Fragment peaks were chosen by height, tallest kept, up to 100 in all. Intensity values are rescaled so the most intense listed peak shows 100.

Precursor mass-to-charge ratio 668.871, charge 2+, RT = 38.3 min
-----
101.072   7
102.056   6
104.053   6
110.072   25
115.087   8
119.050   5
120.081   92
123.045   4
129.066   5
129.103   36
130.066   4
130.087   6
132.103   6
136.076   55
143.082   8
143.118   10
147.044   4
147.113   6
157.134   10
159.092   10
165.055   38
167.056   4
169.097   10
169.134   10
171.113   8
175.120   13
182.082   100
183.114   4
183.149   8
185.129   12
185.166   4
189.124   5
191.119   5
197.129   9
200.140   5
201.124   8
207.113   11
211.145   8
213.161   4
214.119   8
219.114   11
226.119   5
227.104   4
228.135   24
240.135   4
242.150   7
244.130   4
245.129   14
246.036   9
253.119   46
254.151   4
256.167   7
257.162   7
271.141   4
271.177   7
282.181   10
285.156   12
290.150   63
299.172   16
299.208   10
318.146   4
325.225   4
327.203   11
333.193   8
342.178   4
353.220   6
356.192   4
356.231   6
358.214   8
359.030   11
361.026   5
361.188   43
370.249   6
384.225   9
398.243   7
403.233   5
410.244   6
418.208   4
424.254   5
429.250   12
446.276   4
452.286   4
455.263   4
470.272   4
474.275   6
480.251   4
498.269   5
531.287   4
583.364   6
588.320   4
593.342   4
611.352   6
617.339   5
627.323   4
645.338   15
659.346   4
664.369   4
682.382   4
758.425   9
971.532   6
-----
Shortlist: {"AAFAIGGGIVGGLAY": 0.99}
PTMs: none; Calculated monoisotopic mass: 1335.7187 Da; Backbone bonds with an ion: 11 of 14; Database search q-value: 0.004; Protein match: Uncharacterized protein (NITMOv2_0186, A0A0K2G6M7); Residues: 64-78; Observed mass: 1335.727 Da; Peptide ends: one end was not made by the enzyme
Fragment assignments:
  115.087 a2
  120.081 Imm-F
  136.076 Imm-Y
  143.082 b2
  143.118 internal IG-28
  157.134 internal AI-28
  171.113 internal IG
  182.082 y1
  185.129 internal AI
  185.166 internal IV-28
  191.119 internal AF-28
  213.161 internal IV
  214.119 internal VGG
  219.114 internal AF
  228.135 internal IGG
  242.150 internal AIG
  253.119 y2
  285.156 internal IGGG
  290.150 b3
  299.172 internal AIGG
  327.203 internal GGIV
  333.193 a4
  361.188 b4
  403.233 internal AFAI
  446.276 a5
  474.275 b5
  480.251 y5
  588.320 b7
  617.339 a8
  627.323 b8-18
  645.338 b8
  758.425 b9
  971.532 b12

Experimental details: The sample material stems from Nitrospira moscoviensis. Sample details: strain: M-1; genome: NZ_CP011801.1; material: cells; medium: NOB mineral salts medium with nitrite; setting: membrane bioreactor, steady state; extract: membrane protein fraction (DDM solubilised). The enzyme used for digestion was trypsin. Analysis was carried out on Q Exactive.